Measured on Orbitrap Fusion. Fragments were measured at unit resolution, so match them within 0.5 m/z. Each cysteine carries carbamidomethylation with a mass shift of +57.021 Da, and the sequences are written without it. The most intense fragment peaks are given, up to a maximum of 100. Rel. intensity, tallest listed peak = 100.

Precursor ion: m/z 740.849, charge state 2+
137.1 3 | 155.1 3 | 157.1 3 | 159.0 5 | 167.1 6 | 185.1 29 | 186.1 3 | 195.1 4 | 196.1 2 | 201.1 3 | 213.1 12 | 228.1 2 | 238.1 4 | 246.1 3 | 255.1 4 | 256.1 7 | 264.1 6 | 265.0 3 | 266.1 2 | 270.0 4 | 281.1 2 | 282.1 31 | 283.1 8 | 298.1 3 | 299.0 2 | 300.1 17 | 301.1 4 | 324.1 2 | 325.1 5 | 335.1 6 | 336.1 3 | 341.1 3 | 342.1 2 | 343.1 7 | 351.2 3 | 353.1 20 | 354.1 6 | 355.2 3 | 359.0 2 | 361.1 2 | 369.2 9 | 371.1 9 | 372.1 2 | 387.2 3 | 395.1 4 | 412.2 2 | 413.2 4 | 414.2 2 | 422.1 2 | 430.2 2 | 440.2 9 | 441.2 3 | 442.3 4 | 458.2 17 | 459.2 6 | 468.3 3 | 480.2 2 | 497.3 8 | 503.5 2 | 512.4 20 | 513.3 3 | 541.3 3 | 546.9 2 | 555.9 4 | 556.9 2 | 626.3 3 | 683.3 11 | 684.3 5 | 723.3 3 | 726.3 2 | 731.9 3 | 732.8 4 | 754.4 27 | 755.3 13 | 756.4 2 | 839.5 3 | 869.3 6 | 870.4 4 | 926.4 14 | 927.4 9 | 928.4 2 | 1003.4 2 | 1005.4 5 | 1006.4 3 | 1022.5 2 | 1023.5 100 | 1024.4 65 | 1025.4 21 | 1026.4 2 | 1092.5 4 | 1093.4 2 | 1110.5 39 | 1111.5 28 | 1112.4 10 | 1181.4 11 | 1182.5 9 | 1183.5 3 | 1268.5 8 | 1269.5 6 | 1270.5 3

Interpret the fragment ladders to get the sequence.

The precursor is at m/z 740.849, its charge is 2+, and its neutral mass is 1479.683 Da.

The y-ion series, read from the C-terminus, with a start of 19.018 (water plus a proton):
y? 298.1: +279.1 = a gap of unknown composition
y? 369.2: +71.1 = A
y? 497.3: +128.1 = K/Q
y? 626.3: +129.0 = E
y? 683.3: +57.0 = G
y? 754.4: +71.1 = A
y? 869.3: +114.9 = D
y? 926.4: +57.1 = G
y? 1023.5: +97.1 = P
y? 1110.5: +87.0 = S
y? 1181.4: +70.9 = A
From the final y ion to the whole peptide (MH+): 299.3 = a gap consistent with L/I + W

b-ion series, N-terminus onward, starting at 1.007 (a proton):
b2 213.1: +212.1 = a gap consistent with D + P, or L/I + V
b3 300.1: +87.0 = S
b4 371.1: +71.0 = A
b5 458.2: +87.1 = S
b? 1112.4: +654.2 = a gap of unknown composition
b? 1183.5: +71.1 = A
Step from the final b ion to the whole peptide (MH+ - H2O): 279.2 = a gap of unknown composition

These singly charged ions give only part of the sequence: [212.1 Da]SASPGDAGE(K/Q)A[279.1 Da].

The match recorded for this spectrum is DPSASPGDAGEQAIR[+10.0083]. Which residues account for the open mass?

Gap 212.1 -> DP (212.080)
Gap 279.1 -> IR[+10.0083] (279.193)
The peptide's calculated mass is 1479.683 Da.

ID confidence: almost certain
Assigned peaks:
167.1	y1-H2O+
185.1	y1+ or a2+
195.1	b2-H2O+
213.1	b2+
282.1	b3-H2O+
298.1	y2+
300.1	b3+
343.1	a4+
351.2	y3-H2O+
353.1	b4-H2O+
354.1	b4-H2O+ M+1
369.2	y3+
371.1	b4+
372.1	b4+ M+1
430.2	a5+
440.2	b5-H2O+
458.2	b5+
459.2	b5+ M+1
497.3	y4+
512.4	y10++
626.3	y5+
683.3	y6+
684.3	y6+ M+1
731.9	precursor-H2O++
754.4	y7+
755.3	y7+ M+1
869.3	y8+
870.4	y8+ M+1
926.4	y9+
927.4	y9+ M+1
1005.4	y10-H2O+
1023.5	y10+
1024.4	y10+ M+1
1092.5	y11-H2O+
1110.5	y11+
1111.5	y11+ M+1
1112.4	b12+
1181.4	y12+
1182.5	y12+ M+1
1183.5	b13+
1268.5	y13+ or a14+